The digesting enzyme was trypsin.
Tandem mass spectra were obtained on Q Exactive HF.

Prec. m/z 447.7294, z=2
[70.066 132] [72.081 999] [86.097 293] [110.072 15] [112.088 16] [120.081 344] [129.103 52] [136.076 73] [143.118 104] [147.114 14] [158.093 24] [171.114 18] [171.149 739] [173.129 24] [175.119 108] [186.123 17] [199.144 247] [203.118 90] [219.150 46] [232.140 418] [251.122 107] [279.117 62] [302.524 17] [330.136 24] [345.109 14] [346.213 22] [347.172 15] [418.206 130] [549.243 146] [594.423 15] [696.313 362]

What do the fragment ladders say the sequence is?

Neutral precursor mass: 893.444 Da, from m/z 447.7294 at charge 2+.

The y series goes from the C-terminus, and its starting value is water plus a proton (19.018):
y1 175.119: +156.101 = R
y2 232.140: +57.021 = G
y? 418.206: +186.066 = perhaps W, or A + D, or E + G (order unknown)
y? 549.243: +131.037 = M
y? 696.313: +147.070 = F
What remains between the final y ion and the whole peptide (MH+)? 198.14 = perhaps V + V

b ions read from the N-terminal end; the starting point is a proton (1.007):
b2 199.144: +198.137 = perhaps V + V
b3 346.213: +147.069 = F

What the steps support is <198.137>FM<186.066>GR; they leave the rest open.

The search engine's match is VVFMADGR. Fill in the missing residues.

VV accounts for the 198.137 gap (calc. 198.137).
AD accounts for the 186.066 gap (calc. 186.064).
Whole peptide: calculated 893.443 Da, measured 893.444.

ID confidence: 99%
Identified fragments: 72.08 = Imm-V, 112.09 = Imm-R-NH3, 120.08 = Imm-F, 158.09 = y1-NH3, 171.15 = a2, 175.12 = y1, 199.14 = b2, 232.14 = y2, 251.12 = FM-CO internal, 279.12 = FM internal, 346.21 = b3, 418.21 = y4, 549.24 = y5, 696.31 = y6